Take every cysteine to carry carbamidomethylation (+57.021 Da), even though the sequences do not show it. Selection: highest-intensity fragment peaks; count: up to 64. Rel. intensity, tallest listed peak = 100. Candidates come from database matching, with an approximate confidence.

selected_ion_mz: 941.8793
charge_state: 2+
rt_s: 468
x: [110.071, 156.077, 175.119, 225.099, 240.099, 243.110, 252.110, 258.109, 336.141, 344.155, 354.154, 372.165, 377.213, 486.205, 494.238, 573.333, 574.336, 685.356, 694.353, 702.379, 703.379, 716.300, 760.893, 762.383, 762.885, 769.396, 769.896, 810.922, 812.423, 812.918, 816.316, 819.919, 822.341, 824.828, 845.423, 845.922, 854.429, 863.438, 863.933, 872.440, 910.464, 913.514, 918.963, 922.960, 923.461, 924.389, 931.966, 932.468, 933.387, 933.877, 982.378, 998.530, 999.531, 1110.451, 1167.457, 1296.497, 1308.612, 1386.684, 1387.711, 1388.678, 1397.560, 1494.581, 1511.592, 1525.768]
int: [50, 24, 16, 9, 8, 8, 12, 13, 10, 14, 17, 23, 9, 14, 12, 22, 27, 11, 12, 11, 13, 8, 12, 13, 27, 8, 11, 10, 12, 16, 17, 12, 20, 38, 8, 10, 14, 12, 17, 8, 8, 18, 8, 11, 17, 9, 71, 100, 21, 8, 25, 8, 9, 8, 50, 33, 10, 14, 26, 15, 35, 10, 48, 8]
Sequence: FSHNTEGQCGTCTNNR 99%
Molecular formula: C72H111N27O29S2; Theoretical neutral mass: 1881.7482 Da; Mass error: -2.2 ppm; Bond coverage: 9 of 15; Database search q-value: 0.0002; Residues whose order the peaks leave open: F1-S2, G10-N15
Ions assigned:
110.07 Imm-H
175.12 y1
354.15 b3-18
372.17 b3
486.21 b4
716.30 b6
816.32 y14-17^2+
822.34 y7
824.83 y14^2+
982.38 y8
1110.45 y9
1167.46 y10
1296.50 y11
1397.56 y12
1494.58 y13-17
1511.59 y13

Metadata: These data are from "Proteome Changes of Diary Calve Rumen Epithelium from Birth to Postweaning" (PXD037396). The sample is from Bos taurus. enzyme=trypsin. The instrument was Q Exactive HF, and the fragmentation method was HCD.